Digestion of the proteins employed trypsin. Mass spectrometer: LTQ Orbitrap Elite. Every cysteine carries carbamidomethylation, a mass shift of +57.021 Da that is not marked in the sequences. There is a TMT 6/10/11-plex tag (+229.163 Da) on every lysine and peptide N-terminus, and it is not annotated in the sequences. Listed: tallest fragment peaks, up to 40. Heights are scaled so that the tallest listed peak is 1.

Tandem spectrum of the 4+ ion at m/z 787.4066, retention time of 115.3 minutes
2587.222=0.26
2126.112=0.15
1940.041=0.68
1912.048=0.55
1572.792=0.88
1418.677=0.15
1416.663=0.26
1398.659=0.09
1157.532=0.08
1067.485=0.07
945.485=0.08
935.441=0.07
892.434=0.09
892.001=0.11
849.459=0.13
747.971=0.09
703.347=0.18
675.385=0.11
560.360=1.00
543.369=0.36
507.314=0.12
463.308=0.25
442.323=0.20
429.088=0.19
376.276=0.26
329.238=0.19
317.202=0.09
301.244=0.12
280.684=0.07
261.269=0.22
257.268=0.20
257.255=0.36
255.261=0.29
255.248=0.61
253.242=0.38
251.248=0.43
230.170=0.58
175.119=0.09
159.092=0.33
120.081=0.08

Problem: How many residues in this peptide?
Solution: Residues: 23.

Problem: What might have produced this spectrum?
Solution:
- VLTPTQVQSRPTCIEWEGCDPSK	99%

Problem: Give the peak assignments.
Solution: 159.092 -> W immonium | 230.170 -> tag ion | 280.684 -> y3^2 | 301.244 -> a1 | 329.238 -> b1 | 376.276 -> y1 | 442.323 -> b2 | 463.308 -> y2 | 543.369 -> b3 | 560.360 -> y3 | 675.385 -> y4 | 849.459 -> b13^2 | 892.434 -> y6 | 1912.048 -> a15 | 1940.041 -> b15 | 2126.112 -> b16 | 2587.222 -> b20